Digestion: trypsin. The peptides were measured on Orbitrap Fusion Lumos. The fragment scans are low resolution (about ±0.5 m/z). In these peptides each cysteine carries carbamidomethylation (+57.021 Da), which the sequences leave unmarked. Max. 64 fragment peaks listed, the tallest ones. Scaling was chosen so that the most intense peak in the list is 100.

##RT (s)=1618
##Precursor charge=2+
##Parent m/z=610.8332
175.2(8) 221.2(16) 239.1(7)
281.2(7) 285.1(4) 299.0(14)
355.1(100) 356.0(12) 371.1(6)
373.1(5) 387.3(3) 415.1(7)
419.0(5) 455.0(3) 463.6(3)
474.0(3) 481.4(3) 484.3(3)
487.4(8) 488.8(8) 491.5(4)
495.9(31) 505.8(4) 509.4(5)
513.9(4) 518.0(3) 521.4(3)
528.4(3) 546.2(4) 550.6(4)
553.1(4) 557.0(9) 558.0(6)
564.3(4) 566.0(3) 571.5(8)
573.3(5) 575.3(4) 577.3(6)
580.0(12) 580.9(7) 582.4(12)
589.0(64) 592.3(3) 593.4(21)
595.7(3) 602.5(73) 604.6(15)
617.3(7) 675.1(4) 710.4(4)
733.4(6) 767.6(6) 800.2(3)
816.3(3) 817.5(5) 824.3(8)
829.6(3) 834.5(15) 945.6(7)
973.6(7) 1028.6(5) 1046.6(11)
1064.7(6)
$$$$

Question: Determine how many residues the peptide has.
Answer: The peptide has 10 residues.

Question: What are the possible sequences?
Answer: TERTEISKTR 99%

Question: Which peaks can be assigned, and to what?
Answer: 175.2 y1, 491.5 y4, 495.9 y8^2, 604.6 y5, 617.3 b5, 733.4 y6, 834.5 y7, 945.6 b8, 973.6 y8-NH3, 1028.6 b9-H2O, 1046.6 b9